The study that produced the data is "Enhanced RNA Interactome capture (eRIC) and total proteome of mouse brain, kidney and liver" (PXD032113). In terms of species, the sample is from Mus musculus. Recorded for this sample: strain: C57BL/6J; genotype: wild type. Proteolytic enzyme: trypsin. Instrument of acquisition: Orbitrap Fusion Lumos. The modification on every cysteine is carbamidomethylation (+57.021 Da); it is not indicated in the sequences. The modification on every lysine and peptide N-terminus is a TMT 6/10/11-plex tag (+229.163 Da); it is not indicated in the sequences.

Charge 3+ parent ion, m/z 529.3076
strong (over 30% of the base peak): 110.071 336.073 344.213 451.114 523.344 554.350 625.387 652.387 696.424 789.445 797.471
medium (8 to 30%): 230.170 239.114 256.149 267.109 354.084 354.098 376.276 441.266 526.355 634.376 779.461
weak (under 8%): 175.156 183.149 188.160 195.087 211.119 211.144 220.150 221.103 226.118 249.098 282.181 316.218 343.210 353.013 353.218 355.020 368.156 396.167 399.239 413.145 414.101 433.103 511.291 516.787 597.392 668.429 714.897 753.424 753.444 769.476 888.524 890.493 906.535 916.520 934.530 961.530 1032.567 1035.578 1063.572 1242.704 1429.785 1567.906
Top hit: NPLAATHEFK
Certainty: 0.99
Modified residues: only the fixed ones | Elemental formula: C67[13C]8H118N16[15N]2O19 | Theoretical neutral mass: 1584.9030 Da | Mass error: -1.3 ppm | Bond coverage: 9 of 9
Peak labels: 376.28 is y1+ | 523.34 is y2+ | 652.39 is y3+ | 789.45 is y4+ | 890.49 is y5+ | 961.53 is y6+ | 1032.57 is y7+ | 516.79 is y7++ | 1242.70 is y9+ | 344.21 is b1+ | 441.27 is b2+ | 554.35 is b3+ | 625.39 is b4+ | 696.42 is b5+ | 797.47 is b6+ | 934.53 is b7+ | 1063.57 is b8+ | 634.38 is y3-H2O+ | 779.46 is b6-H2O+ | 916.52 is b7-H2O+ | 316.22 is a1+ | 526.36 is a3+ | 597.39 is a4+ | 668.43 is a5+ | 769.48 is a6+ | 906.54 is a7+ | 1035.58 is a8+ | 183.15 is int. PL-CO | 211.12 is int. TH-CO | 211.14 is int. PL | 221.10 is int. TH-H2O | 239.11 is int. TH | 249.10 is int. HE-H2O | 267.11 is int. HE | 282.18 is int. PLA | 353.22 is int. PLAA | 368.16 is int. THE | 110.07 is imm H | 230.17 is tag ion